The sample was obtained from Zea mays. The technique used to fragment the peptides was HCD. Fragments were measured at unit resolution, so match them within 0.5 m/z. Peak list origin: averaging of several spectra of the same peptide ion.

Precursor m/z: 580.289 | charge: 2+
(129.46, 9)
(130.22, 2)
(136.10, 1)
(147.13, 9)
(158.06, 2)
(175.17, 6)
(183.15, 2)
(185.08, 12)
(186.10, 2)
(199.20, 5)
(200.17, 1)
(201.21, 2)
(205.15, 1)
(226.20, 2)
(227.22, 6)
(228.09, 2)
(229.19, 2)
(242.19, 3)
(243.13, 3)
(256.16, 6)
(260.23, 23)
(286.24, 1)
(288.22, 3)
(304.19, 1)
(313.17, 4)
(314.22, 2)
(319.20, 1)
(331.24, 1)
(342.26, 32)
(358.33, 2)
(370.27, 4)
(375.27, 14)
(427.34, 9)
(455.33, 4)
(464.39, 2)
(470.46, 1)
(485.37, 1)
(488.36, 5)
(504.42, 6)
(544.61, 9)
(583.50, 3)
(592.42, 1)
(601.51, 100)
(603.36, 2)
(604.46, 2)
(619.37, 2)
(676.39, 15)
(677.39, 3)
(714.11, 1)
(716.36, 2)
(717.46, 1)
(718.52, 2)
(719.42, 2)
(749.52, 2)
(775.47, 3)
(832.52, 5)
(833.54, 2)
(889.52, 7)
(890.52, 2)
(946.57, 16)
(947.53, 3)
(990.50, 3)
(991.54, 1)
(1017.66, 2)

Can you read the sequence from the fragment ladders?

The precursor ion (m/z 580.289, charge 2+) has a neutral mass of 1158.563 Da.

y-ion ladder, read starting at the C-terminus, from H2O plus a proton (19.018):
y1 175.17: +156.15 = R
y2 288.22: +113.05 = L/I
y4 504.42: +216.20 = a gap that may be C + L/I, or D + T, or E + S (this step gives no order)
y5 619.37: +114.95 = D
y6 676.39: +57.02 = G
y7 775.47: +99.08 = V
y8 832.52: +57.05 = G
y9 889.52: +57.00 = G
y10 946.57: +57.05 = G
Subtracting the last y ion from MH+: 213.00 = a gap that may be G + R, or N + V (this step gives no order)

Putting the steps together: {213.00}GGGVGD{216.20}LR. This is not a full sequence. I and L are not distinguished.

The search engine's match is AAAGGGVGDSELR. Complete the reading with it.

Gap 213.00 -> AAA (213.111)
Gap 216.20 -> SE (216.075)
Its calculated mass is 1158.563 Da, and the precursor gives 1158.563.

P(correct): 99%
Peak assignments: y1 175.17, y2 288.22, y4 504.42, y5 619.37, y6 676.39, y7 775.47, y8 832.52, y9 889.52, y10 946.57, y12^2 544.61, y6 isotope 677.39, y8 isotope 833.54, y9 isotope 890.52, y10 isotope 947.53